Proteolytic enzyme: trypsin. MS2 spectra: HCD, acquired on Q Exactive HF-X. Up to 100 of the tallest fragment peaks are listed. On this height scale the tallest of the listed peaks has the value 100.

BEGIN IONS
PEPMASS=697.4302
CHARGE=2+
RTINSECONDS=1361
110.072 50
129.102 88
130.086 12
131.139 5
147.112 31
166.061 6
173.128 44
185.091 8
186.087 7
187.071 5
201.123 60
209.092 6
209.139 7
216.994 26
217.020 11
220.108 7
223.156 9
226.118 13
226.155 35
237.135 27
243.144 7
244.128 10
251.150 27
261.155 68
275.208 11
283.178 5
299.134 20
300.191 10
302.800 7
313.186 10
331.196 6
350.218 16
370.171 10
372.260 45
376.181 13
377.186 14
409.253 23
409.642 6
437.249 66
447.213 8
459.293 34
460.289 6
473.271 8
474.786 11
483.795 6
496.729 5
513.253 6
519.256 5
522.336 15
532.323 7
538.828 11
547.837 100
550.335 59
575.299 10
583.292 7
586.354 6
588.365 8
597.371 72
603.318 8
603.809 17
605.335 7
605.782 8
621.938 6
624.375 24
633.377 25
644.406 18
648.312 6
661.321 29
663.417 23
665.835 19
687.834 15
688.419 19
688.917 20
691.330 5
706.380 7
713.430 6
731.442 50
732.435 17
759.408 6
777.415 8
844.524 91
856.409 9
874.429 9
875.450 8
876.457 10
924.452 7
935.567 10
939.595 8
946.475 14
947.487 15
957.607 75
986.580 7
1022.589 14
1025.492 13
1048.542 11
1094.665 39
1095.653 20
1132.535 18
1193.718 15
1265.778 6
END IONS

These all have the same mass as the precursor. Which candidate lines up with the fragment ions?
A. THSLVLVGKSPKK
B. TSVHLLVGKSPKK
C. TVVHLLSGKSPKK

The answer is C.

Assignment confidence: 0.99
Explained peaks:
  110.072 Imm-H
  129.102 y1-H2O
  130.086 y1-NH3
  147.112 y1
  173.128 a2
  185.091 internal SP
  201.123 b2
  209.139 internal VH-CO
  223.156 internal HL-CO
  226.155 internal PK
  237.135 internal VH
  251.150 internal HL
  275.208 y2
  300.191 b3
  313.186 internal KSP
  350.218 internal VHL
  372.260 y3
  409.253 a4
  437.249 b4
  459.293 y4
  522.336 a5
  532.323 b5-H2O
  538.828 y10-H2O²⁺
  547.837 y10²⁺
  550.335 b5
  588.365 y11-H2O²⁺
  597.371 y11²⁺
  624.375 b12²⁺
  644.406 y6
  663.417 b6
  688.419 p-H2O²⁺
  688.917 p-NH3²⁺
  713.430 y7-H2O
  731.442 y7
  732.435 b7-H2O
  844.524 y8
  935.567 b9
  939.595 y9-H2O
  957.607 y9
  1022.589 b10
  1094.665 y10